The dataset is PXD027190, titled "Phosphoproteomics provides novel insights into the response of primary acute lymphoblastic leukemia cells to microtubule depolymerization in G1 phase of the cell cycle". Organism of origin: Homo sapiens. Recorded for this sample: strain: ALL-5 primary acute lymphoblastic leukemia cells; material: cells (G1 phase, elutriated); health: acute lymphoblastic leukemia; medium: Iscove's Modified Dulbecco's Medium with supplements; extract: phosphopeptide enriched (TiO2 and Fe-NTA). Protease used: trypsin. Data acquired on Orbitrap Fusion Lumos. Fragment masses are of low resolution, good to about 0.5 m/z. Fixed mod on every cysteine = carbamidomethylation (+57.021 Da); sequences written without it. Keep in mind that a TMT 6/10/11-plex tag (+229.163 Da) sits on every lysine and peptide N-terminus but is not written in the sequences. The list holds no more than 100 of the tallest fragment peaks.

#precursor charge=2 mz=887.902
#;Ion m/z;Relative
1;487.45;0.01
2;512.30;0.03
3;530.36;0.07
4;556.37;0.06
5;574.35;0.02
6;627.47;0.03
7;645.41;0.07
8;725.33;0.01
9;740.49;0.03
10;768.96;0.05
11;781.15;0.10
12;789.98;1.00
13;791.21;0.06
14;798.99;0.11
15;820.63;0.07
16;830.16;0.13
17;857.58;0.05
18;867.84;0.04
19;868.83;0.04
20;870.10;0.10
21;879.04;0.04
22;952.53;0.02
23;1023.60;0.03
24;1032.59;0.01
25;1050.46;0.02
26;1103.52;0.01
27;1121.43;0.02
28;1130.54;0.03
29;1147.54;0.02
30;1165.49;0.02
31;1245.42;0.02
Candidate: TRS[+79.9663]PS[+79.9663]PDDILER
Confidence: 95%
PTMs: phosphorylation on S3 and phosphorylation on S5
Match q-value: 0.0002
Source protein: Serine/threonine-protein kinase PRP4 homolog (PRP4K, Q13523)
Position in protein: 576-587
Peak labels: 530.36 y4, 820.63 b5-H3PO4, 645.41 y5, 556.37 b3-H3PO4, 857.58 y7, 879.04 precursor-H2O++, 627.47 y5-H2O, 1023.60 y9-H3PO4, 1130.54 b7, 1245.42 b8, 1147.54 b8-H3PO4, 1032.59 b7-H3PO4, 1103.52 y9-H2O, 487.45 b2